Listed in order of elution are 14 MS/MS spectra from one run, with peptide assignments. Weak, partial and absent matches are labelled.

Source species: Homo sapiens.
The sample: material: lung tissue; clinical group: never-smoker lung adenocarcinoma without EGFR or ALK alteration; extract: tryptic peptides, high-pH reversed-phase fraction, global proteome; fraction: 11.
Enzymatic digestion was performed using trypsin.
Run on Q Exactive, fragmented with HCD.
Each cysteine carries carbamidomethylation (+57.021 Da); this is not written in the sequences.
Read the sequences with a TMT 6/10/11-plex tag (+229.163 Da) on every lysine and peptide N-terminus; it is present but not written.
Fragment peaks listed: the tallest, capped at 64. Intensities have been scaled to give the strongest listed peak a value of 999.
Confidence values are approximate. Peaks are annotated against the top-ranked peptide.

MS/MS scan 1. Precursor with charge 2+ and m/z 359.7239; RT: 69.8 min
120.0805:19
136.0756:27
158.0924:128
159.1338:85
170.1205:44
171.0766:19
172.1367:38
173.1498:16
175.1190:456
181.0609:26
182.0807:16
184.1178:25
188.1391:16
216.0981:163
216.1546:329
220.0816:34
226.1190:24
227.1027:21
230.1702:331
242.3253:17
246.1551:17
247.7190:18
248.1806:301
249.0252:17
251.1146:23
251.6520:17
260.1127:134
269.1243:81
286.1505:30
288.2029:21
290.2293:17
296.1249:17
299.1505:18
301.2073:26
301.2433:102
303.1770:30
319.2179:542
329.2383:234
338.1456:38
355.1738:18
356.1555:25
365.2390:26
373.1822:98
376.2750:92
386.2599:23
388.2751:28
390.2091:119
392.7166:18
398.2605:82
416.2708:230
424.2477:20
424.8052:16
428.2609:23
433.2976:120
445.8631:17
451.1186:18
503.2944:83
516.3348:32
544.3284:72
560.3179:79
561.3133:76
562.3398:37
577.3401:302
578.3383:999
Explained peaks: no assignments
Plausible peptides: no reliable match

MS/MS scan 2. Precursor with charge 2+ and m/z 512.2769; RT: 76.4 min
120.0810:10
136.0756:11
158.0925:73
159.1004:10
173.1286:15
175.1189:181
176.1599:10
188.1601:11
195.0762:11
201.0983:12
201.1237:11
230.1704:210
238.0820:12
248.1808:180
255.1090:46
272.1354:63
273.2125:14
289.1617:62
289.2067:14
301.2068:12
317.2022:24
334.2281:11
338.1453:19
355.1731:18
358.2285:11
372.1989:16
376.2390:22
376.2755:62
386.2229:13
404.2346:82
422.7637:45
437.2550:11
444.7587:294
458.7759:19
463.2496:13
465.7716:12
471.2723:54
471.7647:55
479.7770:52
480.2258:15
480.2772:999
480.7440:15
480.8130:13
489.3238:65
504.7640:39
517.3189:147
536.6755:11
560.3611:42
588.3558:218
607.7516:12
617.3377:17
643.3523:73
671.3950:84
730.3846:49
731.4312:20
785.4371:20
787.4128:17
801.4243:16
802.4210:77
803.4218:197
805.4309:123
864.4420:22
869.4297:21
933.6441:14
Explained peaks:
| m/z | ion |
|---|---|
| 175.1189 | y1 |
| 289.1617 | y2 |
| 317.2022 | b1 |
| 404.2346 | b2 |
| 517.3189 | b3 |
| 588.3558 | b4 |
| 158.0925 | y1-NH3 |
| 272.1354 | y2-NH3 |
| 372.1989 | y3-CH4SO |
| 643.3523 | y6-CH4SO |
| 386.2229 | b2-H2O |
| 671.3950 | b5-CH4SO |
| 785.4371 | b6-CH4SO |
| 289.2067 | a1 |
| 376.2390 | a2 |
| 489.3238 | a3 |
| 560.3611 | a4 |
| 480.2772 | precursor-CH4SO++ |
| 230.1704 | tag ion |
Plausible peptides:
#1 SSLAM(ox)NR [high, 85%]
Chemical formula: C38[13C]4H75N12[15N]O14S
Error: +1.1 ppm
Matched intensity: 58%
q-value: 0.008
Protein: Structural maintenance of chromosomes protein 4 (SMC4, Q9NTJ3)
Position in protein: 588-594
Species: Homo sapiens

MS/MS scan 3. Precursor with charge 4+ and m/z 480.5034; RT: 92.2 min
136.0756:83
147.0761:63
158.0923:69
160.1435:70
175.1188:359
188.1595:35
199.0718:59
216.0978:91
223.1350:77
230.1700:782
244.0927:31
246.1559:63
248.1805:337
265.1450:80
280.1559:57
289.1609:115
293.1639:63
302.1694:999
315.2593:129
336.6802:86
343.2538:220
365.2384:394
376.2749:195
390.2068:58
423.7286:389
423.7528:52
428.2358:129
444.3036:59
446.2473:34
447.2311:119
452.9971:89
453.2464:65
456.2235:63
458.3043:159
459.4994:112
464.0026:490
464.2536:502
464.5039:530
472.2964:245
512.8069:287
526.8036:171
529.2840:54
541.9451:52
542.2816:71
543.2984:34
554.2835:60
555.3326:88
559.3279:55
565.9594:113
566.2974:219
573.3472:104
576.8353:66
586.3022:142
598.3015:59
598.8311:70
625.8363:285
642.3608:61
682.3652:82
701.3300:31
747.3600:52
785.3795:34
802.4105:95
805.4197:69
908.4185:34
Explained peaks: no assignments
Plausible peptides: no peptide assigned

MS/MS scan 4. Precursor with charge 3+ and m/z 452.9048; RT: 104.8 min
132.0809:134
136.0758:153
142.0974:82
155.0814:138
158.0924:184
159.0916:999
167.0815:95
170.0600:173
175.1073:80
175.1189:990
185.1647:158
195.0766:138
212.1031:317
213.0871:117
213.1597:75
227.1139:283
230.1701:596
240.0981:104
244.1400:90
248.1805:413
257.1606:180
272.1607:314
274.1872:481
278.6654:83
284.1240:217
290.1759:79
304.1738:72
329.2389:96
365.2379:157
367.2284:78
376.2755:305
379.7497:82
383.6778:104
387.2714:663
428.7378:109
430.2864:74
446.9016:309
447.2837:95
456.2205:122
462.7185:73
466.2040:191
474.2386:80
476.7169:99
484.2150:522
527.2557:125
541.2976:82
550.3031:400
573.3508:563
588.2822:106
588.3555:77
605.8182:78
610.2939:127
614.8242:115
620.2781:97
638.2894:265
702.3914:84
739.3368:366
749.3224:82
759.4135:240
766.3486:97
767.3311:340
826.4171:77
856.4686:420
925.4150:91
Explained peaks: no assignments
Plausible peptides: no reliable match

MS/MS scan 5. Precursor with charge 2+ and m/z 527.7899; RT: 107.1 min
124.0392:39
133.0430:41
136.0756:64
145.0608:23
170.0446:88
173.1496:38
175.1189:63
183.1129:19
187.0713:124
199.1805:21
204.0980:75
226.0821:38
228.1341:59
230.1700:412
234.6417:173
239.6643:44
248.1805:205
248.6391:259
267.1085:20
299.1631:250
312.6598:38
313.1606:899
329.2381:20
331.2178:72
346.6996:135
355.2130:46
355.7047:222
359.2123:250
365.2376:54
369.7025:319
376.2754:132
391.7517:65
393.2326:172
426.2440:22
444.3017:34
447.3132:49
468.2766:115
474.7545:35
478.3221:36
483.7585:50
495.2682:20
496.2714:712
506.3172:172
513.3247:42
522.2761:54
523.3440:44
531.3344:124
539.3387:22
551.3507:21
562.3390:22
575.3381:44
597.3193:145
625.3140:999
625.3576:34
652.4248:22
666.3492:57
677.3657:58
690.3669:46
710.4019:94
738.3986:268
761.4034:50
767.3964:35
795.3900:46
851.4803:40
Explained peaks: no assignments
Plausible peptides: not identified

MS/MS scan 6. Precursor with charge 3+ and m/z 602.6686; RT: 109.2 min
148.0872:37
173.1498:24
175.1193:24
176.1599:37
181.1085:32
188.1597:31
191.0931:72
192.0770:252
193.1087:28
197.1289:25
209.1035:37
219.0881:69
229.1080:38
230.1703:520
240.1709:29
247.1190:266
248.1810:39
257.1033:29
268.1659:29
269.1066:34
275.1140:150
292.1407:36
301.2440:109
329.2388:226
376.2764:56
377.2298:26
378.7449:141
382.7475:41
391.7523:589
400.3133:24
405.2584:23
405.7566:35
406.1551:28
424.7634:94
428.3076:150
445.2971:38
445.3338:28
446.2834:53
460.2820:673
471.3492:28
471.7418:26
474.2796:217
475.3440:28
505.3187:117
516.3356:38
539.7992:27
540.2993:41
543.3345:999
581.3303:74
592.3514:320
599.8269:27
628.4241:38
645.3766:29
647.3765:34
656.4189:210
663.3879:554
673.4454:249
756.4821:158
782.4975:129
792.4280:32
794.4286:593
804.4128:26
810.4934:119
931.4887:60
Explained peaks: no assignments
Plausible peptides: no peptide assigned

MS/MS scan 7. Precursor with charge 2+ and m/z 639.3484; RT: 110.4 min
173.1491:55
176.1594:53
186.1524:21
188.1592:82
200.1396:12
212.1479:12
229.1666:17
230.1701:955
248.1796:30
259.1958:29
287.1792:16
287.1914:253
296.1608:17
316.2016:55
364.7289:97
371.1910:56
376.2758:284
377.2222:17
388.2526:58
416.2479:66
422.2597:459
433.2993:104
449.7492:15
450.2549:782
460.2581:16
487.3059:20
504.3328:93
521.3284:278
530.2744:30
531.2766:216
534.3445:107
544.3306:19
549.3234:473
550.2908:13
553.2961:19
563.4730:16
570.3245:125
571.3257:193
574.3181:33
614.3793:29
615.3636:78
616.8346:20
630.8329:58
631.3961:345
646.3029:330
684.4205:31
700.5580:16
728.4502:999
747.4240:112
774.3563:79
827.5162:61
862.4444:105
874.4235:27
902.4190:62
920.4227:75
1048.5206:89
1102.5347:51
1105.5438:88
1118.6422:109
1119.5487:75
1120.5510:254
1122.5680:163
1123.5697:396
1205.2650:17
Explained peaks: no assignments
Plausible peptides: not identified
Seems to contain ions of: GYVPPTGK [z=2] - y1 376.2758, y2 433.2993, b2 450.2549, y3 534.3445, b3 549.3234, y4 631.3961, y5 728.4502, y6 827.5162

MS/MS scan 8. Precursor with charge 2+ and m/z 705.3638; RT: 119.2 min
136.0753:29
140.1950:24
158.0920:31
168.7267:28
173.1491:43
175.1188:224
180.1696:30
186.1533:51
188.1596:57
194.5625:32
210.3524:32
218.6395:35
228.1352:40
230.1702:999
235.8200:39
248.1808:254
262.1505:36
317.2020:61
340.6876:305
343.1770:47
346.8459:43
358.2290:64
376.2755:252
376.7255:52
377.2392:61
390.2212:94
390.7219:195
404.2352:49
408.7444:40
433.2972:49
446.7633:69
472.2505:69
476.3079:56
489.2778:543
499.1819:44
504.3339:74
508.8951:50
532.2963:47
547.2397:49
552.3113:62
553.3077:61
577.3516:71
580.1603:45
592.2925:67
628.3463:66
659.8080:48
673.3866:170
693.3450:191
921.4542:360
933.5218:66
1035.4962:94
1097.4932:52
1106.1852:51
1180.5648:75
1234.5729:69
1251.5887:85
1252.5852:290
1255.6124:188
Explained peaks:
| m/z | ion |
|---|---|
| 175.1188 | y1 |
| 262.1505 | y2 |
| 489.2778 | y4 |
| 317.2020 | b1 |
| 404.2352 | b2 |
| 592.2925 | b4 |
| 693.3450 | b5 |
| 921.4542 | b7 |
| 1035.4962 | b8 |
| 158.0920 | y1-NH3 |
| 472.2505 | y4-NH3 |
| 230.1702 | tag ion |
Plausible peptides:
#1 SSGMTLDNISR [high, 90%]
Chemical formula: C54[13C]4H101N16[15N]O21S
Error: -3.7 ppm
Matched intensity: 43%
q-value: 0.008
Protein: NADPH-dependent 3-demethoxyubiquinone 3-hydroxylase, mitochondrial (COQ7, Q99807)
Position in protein: 36-46
Species: Homo sapiens

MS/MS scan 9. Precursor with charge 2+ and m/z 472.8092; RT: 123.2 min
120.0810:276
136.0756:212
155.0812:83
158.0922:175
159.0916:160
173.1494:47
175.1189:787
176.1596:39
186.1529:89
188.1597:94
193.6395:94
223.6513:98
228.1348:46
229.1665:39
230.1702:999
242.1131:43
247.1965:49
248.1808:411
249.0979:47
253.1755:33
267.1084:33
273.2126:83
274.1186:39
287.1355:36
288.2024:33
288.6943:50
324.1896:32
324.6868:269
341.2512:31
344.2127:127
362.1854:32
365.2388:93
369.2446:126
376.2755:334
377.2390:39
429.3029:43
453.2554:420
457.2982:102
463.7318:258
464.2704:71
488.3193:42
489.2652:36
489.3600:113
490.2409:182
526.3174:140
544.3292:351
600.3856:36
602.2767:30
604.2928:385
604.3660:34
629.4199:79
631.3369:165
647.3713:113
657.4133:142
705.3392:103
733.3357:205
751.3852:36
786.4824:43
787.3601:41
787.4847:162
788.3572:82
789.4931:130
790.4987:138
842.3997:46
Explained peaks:
| m/z | ion |
|---|---|
| 175.1189 | y1 |
| 288.2024 | y2 |
| 488.3193 | y4 |
| 457.2982 | b3 |
| 544.3292 | b4 |
| 657.4133 | b5 |
| 158.0922 | y1-NH3 |
| 526.3174 | b4-H2O |
| 429.3029 | a3 |
| 629.4199 | a5 |
| 230.1702 | tag ion |
Plausible peptides:
#1 GVASLLR [low, 45%]

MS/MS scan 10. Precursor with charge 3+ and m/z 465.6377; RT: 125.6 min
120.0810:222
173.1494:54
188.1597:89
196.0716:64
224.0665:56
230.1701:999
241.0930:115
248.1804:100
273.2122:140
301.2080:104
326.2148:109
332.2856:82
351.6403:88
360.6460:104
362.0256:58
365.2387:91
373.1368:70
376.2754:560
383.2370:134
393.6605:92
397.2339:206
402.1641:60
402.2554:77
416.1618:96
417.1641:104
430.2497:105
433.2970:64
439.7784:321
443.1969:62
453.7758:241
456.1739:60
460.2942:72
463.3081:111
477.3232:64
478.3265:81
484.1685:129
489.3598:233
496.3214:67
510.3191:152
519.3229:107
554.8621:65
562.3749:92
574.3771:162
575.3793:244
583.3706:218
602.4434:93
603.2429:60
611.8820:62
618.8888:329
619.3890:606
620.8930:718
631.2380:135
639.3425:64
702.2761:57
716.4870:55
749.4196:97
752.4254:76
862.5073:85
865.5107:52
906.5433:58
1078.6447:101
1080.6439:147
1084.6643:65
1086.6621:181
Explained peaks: no assignments
Plausible peptides: no reliable match

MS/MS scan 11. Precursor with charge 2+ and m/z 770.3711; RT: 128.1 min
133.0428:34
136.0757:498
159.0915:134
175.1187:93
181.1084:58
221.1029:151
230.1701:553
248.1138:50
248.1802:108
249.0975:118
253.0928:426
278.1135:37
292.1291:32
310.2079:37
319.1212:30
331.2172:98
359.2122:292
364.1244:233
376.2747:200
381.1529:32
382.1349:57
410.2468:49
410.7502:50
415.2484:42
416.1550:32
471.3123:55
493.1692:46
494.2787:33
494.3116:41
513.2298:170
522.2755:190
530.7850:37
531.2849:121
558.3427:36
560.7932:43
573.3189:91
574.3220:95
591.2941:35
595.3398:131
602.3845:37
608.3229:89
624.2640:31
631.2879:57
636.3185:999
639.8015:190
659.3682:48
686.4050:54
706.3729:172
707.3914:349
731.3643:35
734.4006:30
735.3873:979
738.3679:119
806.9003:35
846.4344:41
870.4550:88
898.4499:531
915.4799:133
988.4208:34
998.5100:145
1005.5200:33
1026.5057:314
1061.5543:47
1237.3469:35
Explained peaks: no assignments
Plausible peptides: no reliable match

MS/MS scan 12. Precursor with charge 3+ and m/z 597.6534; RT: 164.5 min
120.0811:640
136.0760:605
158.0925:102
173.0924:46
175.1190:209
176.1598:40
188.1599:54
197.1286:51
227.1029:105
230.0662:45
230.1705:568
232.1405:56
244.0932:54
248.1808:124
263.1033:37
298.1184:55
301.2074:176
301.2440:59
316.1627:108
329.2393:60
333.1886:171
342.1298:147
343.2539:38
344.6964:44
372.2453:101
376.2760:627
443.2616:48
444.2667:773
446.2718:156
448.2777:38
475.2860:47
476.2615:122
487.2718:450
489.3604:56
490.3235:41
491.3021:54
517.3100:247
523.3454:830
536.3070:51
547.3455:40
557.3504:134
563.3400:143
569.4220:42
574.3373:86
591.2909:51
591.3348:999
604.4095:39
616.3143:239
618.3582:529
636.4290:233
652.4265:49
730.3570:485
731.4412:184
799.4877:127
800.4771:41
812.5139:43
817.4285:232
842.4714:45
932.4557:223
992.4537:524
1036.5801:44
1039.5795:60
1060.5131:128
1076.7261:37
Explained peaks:
| m/z | ion |
|---|---|
| 376.2760 | y1 |
| 523.3454 | y2 |
| 636.4290 | y3 |
| 799.4877 | y4 |
| 301.2074 | b1 |
| 372.2453 | b2 |
| 487.2718 | b3 |
| 616.3143 | b4 |
| 730.3570 | b5 |
| 992.4537 | b7 |
| 244.0932 | EN internal |
| 263.1033 | FD internal |
| 120.0811 | immonium F |
| 136.0760 | immonium Y |
| 230.1705 | tag ion |
Plausible peptides:
#1 AADENFDYLFK [high, 90%]
Chemical formula: C78[13C]8H125N15[15N]2O24
Error: +5.1 ppm
Matched intensity: 48%
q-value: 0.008
Protein: Ras-related protein Rab-19 (RAB19, A4D1S5)
Position in protein: 9-19
Species: Homo sapiens

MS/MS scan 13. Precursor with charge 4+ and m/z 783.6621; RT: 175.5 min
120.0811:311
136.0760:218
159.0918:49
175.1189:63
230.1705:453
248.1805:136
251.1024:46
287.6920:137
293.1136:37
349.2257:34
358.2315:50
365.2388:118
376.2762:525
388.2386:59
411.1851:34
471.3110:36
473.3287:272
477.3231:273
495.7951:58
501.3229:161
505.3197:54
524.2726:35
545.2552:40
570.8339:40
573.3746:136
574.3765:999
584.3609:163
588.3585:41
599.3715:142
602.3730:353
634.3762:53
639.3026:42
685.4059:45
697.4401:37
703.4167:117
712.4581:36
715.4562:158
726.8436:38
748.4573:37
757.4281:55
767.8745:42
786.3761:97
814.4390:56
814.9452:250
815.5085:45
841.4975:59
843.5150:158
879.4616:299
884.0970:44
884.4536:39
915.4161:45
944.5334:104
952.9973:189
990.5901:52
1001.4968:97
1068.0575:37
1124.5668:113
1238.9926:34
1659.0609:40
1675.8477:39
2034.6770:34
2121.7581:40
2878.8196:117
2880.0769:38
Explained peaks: no assignments
Plausible peptides: unidentified

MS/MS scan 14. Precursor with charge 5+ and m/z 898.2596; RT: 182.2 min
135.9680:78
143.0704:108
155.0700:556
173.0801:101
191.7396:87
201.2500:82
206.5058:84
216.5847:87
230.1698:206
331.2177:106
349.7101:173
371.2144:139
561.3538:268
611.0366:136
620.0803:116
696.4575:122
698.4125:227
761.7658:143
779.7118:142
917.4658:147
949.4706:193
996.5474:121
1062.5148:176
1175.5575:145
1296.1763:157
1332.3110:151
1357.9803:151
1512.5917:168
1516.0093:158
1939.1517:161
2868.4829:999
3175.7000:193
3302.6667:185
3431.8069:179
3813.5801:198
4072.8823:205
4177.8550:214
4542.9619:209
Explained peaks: no assignments
Plausible peptides: no peptide assigned